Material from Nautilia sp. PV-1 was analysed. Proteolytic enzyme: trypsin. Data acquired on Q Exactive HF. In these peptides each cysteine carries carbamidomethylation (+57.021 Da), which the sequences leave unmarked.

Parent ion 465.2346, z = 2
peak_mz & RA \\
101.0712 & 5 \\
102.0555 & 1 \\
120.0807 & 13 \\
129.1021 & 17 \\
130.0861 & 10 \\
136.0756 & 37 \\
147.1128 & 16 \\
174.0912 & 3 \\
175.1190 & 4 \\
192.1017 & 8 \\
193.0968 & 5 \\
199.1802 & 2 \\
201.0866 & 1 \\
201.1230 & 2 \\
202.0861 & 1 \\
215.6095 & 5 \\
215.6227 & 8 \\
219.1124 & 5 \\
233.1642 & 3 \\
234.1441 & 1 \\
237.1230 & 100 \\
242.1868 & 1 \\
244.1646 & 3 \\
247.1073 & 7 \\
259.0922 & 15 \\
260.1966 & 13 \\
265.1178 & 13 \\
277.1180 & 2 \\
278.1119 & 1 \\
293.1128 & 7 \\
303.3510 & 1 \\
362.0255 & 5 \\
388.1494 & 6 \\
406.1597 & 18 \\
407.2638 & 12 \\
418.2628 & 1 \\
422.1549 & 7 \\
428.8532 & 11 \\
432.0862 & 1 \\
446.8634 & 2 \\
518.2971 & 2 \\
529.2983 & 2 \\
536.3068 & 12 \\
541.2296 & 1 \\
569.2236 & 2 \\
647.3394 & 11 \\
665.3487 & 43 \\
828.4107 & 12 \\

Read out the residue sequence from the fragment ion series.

Neutral mass 928.455 Da (precursor m/z 465.2346, 2+).

Starting from water plus a proton (19.018), the y series reads from the C-terminus:
y1 147.1128: +128.0950 = K
y2 260.1966: +113.0838 = L/I
y3 407.2638: +147.0672 = F
y4 536.3068: +129.0430 = E
y5 665.3487: +129.0419 = E
y6 828.4107: +163.0620 = Y
Gap from the last y ion to MH+: 101.05 = T

Match = TYEEFLK, mass (calc.) = 928.454 Da. The mass differences alone cannot distinguish L from I.

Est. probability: 99%
Marked peaks: 147.1128 (y1 +K), 260.1966 (y2 +L), 407.2638 (y3 +F), 536.3068 (y4 +E), 665.3487 (y5 +E), 828.4107 (y6 +Y), 265.1178 (b2 +TY), 129.1021 (y1-H2O), 130.0861 (y1-NH3), 242.1868 (y2-H2O), 518.2971 (y4-H2O), 647.3394 (y5-H2O), 247.1073 (b2-H2O), 237.1230 (a2), 259.0922 (int EE), 277.1180 (int EF), 293.1128 (int YE), 388.1494 (int EEF-H2O), 406.1597 (int EEF), 422.1549 (int YEE), 569.2236 (int YEEF), 102.0555 (E immonium), 120.0807 (F immonium), 136.0756 (Y immonium)